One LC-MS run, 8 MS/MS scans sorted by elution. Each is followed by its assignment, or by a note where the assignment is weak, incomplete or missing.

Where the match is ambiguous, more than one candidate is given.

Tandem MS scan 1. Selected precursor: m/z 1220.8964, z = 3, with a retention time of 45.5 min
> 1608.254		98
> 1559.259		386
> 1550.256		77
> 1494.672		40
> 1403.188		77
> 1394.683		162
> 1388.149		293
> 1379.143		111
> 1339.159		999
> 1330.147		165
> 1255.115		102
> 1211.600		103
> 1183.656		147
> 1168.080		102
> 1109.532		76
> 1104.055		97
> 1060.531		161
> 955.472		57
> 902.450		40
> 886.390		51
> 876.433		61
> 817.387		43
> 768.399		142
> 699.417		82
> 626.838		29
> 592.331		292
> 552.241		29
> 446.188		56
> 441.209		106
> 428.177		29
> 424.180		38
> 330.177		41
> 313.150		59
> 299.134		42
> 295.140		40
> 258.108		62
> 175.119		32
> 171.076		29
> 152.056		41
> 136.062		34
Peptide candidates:
1) STQEPSQQPASSGASPLSASEGPES[Phospho]PGSSRPSVAGLR 90%
Precursor error: -0.7 ppm; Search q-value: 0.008; Neutral mass: 3659.667 Da; Order not fixed by the main ion series: S1-E4, P5-Q8, P9-S15, P16-E21, G22-S25, P26-R30, P31-L36
Fragment annotation:
ion	m/z
y29-H3PO4++	1339.159
y33-H3PO4++	1559.259
y29++	1388.149
y12++	592.331
y22-H3PO4++	1060.531
y12	1183.656
y16-H3PO4++	768.399
y29-H2O++	1379.143
int. PSQQ	441.209
y26-H3PO4++	1211.600
y27-H3PO4++	1255.115
y25-H3PO4++	1168.080
y33++	1608.254
y23-H3PO4++	1104.055
y7	699.417
y30-H3PO4++	1403.188
y22++	1109.532
int. QE	258.108
y18-H3PO4++	876.433
int. PSQ	313.150
y20-H3PO4++	955.472
b4	446.188
b8	886.390
y16++	817.387
b3-H2O	299.134
int. PSQ-H2O	295.140
y1	175.119
b2-H2O	171.076
b4-H2O	428.177
y13-H3PO4++	626.838

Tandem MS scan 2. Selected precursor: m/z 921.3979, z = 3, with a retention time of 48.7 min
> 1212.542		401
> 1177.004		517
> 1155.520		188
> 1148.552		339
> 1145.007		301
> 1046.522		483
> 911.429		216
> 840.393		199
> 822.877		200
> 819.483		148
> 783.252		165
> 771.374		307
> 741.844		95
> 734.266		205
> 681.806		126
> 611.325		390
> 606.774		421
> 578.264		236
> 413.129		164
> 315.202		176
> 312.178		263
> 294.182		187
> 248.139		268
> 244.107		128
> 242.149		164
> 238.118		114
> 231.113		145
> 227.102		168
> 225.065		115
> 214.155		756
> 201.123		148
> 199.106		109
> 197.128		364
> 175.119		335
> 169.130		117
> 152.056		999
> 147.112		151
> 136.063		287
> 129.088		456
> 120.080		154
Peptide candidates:
1) QIPS[Phospho]AEDLETDGGGVGPM[Oxidation]ANDGLEHR at M+1 65%
2) QIPSAEDLET[Phospho]DGGGVGPM[Oxidation]ANDGLEHR at M+1 25%
Same sequence; the site is what is uncertain.
Neutral mass: 2761.172 Da (M+1 peak)
Fragment annotation for the first candidate:
ion	m/z
a2	214.155
y11++	606.774
y11	1212.542
y5	611.325
y1	175.119
y2	312.178
y10++	578.264
y8	911.429
y7	840.393
y10	1155.520
b2	242.149
y15++	741.844

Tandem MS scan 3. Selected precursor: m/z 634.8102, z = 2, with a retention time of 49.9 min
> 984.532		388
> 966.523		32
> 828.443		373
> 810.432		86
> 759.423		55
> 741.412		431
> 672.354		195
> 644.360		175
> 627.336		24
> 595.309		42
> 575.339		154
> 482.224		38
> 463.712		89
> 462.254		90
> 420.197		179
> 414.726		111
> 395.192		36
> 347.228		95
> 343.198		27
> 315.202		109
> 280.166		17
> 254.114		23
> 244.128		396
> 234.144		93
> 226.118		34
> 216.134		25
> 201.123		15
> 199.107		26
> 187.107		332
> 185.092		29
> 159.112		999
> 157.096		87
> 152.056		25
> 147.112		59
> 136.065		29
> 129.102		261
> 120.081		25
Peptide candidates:
1) SVGVSPS[Phospho]LDLSK 75%
2) SVGVS[Phospho]PSLDLSK 25%
Same sequence; the site is what is uncertain.
Neutral mass: 1267.606 Da
Fragment annotation for the first candidate:
ion	m/z
a2	159.112
y7-H3PO4	741.412
b3	244.128
y10-H3PO4	984.532
y8-H3PO4	828.443
b2	187.107
y1-H2O	129.102
y7++	420.197
y6-H3PO4	644.360
y5	575.339
y8-H3PO4++	414.726
a4	315.202
y3	347.228
y2	234.144
y4	462.254
y8++	463.712
int. VG	157.096
y1	147.112
b3-H2O	226.118
int. SP	185.092
b4	343.198
a3	216.134
int. LS	201.123

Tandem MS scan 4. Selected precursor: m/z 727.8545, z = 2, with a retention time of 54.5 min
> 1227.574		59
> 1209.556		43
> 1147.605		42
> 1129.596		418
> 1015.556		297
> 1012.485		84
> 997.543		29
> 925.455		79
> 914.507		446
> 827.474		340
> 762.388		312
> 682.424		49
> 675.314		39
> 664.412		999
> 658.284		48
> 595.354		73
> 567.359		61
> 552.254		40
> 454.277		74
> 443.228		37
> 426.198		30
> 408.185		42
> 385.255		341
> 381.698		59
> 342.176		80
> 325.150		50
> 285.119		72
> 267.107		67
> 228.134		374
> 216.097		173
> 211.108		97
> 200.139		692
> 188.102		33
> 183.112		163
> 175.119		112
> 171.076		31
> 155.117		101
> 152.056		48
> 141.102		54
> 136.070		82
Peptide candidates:
1) NLNTSYPLS[Phospho]PLR 99%
Precursor error: -1.5 ppm; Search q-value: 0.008; Neutral mass: 1453.694 Da; Order not fixed by the main ion series: N1-L2, P7-L8, P10-L11
Fragment annotation:
ion	m/z
y6-H3PO4	664.412
a2	200.139
y8-H3PO4	914.507
y10-H3PO4	1129.596
b2	228.134
y3	385.255
y7-H3PO4	827.474
y6	762.388
y9-H3PO4	1015.556
int. NT	216.097
y1	175.119
b2-NH3	211.108
y8	1012.485
b3	342.176
y7	925.455
y4-H3PO4	454.277
y5-H3PO4	567.359
y6++	381.698
y10	1227.574
b3-NH3	325.150
y10-H2O	1209.556
y4	552.254
b6-H2O	675.314
b4	443.228
int. NT-CO	188.102
b4-NH3	426.198

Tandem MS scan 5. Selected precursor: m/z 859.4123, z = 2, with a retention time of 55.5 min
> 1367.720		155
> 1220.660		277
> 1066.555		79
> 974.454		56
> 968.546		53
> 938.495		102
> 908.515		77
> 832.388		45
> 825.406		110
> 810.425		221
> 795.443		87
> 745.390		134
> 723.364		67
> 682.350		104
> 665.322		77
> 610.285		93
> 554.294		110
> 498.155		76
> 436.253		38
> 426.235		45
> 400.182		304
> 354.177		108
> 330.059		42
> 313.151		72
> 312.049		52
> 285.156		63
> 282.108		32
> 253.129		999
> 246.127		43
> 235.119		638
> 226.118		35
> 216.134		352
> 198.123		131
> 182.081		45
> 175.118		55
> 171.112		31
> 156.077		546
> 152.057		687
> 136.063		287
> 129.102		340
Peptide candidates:
1) SKS[Phospho]DPSQLIQSLTPH 75%
2) S[Phospho]KSDPSQLIQSLTPH 20%
Same sequence; the site is what is uncertain.
Neutral mass: 1716.810 Da
Fragment annotation for the first candidate:
ion	m/z
y2	253.129
y2-H2O	235.119
y1	156.077
b2	216.134
b4-H3PO4	400.182
y11	1220.660
parent-H3PO4++	810.425
b13-H3PO4	1367.720
b2-H2O	198.123
b8-H3PO4	825.406
y5	554.294
y3	354.177
y6	682.350
b9-H3PO4	938.495
y7	795.443
b10-H3PO4	1066.555
y6-NH3	665.322
y8	908.515
b4	498.155
int. PSQ	313.151
b3-H3PO4	285.156
int. PSQL	426.235

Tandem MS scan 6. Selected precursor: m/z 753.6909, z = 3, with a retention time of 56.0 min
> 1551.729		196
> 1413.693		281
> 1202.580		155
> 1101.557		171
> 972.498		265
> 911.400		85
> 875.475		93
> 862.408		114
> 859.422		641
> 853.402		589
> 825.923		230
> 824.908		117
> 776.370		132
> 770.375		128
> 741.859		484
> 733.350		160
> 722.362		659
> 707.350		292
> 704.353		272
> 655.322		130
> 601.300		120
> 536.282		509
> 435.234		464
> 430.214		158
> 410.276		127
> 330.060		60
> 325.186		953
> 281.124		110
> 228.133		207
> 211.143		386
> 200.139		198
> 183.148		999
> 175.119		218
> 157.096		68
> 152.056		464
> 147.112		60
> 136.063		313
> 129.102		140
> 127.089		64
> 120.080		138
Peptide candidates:
1) PINLGPSS[Phospho]PNTEIHWTPYR 98%
Precursor error: -0.6 ppm; Neutral mass: 2258.051 Da; Order not fixed by the main ion series: P1-I2, G5-S8, P9-N10, P17-Y18
Fragment annotation:
ion	m/z
a2	183.148
b3	325.186
y5	722.362
y6	859.422
y4	536.282
y12-H3PO4++	741.859
y3	435.234
b2	211.143
y11++	707.350
y11	1413.693
y5-H2O	704.353
y7	972.498
y1	175.119
int. IN	228.133
int. IN-CO	200.139
y8	1101.557
y6++	430.214
y9	1202.580
y15++	911.400

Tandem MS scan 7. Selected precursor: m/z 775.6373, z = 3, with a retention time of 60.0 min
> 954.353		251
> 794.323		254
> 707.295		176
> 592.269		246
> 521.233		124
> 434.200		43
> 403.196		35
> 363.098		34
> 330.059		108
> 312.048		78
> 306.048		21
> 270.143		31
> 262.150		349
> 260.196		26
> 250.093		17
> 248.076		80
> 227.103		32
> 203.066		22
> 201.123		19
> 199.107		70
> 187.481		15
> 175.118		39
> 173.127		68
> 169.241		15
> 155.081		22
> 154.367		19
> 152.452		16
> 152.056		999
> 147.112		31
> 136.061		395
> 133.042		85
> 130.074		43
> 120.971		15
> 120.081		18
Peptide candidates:
1) GPGSWWTSTES[Phospho]LC[Carbamidomethyl]SDASGDSR at M+2 30%
2) GPGS[Phospho]WWTSTESLC[Carbamidomethyl]SDASGDSR at M+2 25%
3) GPGSWWTS[Phospho]TESLC[Carbamidomethyl]SDASGDSR at M+2 15%
4) GPGSWWTST[Phospho]ESLC[Carbamidomethyl]SDASGDSR at M+2 10%
5) another sequence or form 20%
Same sequence; the site is what is uncertain.
Neutral mass: 2323.890 Da (M+2 peak)
Fragment annotation for the first candidate:
ion	m/z
y2	262.150
y8	794.323
y9	954.353
y6	592.269
y7	707.295
y5	521.233
immonium C(cam)	133.042
y4	434.200
y1	175.118
int. C[Carbamidomethyl]SD	363.098
b2	155.081

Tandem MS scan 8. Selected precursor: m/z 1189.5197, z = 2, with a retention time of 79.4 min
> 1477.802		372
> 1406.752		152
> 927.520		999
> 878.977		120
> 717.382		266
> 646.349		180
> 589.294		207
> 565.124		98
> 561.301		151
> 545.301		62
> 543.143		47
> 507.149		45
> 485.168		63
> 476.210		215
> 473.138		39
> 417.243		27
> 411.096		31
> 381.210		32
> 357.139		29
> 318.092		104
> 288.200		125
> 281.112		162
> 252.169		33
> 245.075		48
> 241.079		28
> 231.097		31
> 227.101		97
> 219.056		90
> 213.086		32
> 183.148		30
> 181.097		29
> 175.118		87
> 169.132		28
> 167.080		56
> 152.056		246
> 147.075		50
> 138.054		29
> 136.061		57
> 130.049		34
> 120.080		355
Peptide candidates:
1) EPT[Phospho]PSIAS[Phospho]DIS[Phospho]LPIATQELR 35%
2) EPT[Phospho]PS[Phospho]IASDIS[Phospho]LPIATQELR 35%
3) EPT[Phospho]PS[Phospho]IAS[Phospho]DISLPIATQELR 10%
4) EPTPS[Phospho]IAS[Phospho]DIS[Phospho]LPIATQELR 5%
Same sequence; the site is what is uncertain.
Neutral mass: 2377.025 Da
Fragment annotation for the first candidate:
ion	m/z
y8	927.520
y6	717.382
y5	646.349
y2	288.200
b2	227.101
y1	175.118
y4	545.301
y3	417.243

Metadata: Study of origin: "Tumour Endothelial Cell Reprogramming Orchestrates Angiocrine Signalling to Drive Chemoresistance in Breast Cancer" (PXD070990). The sample originates from Mus musculus. The study asks how doxorubicin-induced reprogramming of tumour endothelial cells alters angiocrine signalling and promotes chemoresistance in the MMTV-PyMT mouse breast cancer model. For phosphoproteomics, MMTV-PyMT tumour-derived cancer cells were primed with conditioned media from tumour endothelial cells treated with vehicle or doxorubicin, then treated with vehicle (PBS) or doxorubicin for 45 minutes or 2 days. Sample conditions: strain: MMTV-PyMT tumour-derived cancer cells; material: cultured tumour epithelial cells; time: 2 days; extract: phosphopeptides (TiO2 enrichment). Digested with trypsin. The mass spectrometer used for acquisition was Q Exactive.